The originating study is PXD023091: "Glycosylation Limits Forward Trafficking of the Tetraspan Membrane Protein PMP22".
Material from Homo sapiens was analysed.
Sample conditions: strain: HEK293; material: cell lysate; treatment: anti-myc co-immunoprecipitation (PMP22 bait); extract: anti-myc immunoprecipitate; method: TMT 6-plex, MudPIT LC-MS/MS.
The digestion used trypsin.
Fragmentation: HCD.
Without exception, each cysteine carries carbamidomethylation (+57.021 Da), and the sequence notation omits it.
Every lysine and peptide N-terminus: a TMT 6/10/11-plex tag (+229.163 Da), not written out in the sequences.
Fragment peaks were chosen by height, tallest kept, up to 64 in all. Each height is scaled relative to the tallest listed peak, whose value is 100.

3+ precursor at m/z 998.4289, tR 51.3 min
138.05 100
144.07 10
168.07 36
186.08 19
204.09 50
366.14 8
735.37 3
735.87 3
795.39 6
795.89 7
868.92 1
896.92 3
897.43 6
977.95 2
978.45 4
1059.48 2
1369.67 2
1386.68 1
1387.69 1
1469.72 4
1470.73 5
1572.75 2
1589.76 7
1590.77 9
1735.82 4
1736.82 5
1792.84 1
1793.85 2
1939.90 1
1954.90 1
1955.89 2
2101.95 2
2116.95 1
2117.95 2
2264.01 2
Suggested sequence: not identified
Measured neutral mass: 2992.265 Da